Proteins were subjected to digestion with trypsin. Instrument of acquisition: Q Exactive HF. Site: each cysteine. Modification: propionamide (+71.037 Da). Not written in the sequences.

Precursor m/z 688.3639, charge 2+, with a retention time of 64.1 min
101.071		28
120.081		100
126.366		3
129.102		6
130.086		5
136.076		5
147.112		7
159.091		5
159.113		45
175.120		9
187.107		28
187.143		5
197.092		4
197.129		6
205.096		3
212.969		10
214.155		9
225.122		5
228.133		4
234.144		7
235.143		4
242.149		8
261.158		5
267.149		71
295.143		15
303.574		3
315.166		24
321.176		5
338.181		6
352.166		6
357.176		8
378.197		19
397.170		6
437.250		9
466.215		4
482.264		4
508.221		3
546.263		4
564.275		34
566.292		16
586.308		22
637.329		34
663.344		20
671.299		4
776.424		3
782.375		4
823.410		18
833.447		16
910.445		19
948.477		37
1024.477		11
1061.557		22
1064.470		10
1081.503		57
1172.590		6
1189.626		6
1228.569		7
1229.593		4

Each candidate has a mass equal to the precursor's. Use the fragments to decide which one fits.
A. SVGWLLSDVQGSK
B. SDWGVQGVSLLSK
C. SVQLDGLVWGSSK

SVQLDGLVWGSSK, choice C. Totals of matched b and y ions: 6 for A, 3 for B and 13 for C.

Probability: 99%
Identified fragments: Imm-Q (101.071), y1-H2O (129.102), y1-NH3 (130.086), y1 (147.112), Imm-W (159.091), a2 (159.113), b2 (187.107), y2 (234.144), b3 (315.166), y3 (321.176), int. QLD (357.176), y4 (378.197), y5-H2O (546.263), y5 (564.275), y11-H2O²⁺ (586.308), y6 (663.344), y7 (776.424), y8 (833.447), y9 (948.477), y10 (1061.557), y11-NH3 (1172.590), y11 (1189.626)
Looks chimeric with: FFGNSWAEVYR/2 at m/z 688.32, with y1 (175.120), b2 (295.143), y2 (338.181), b3 (352.166), y3 (437.250), y4 (566.292), y5 (637.329), y6 (823.410), y8 (1024.477), y9 (1081.503), y10 (1228.569)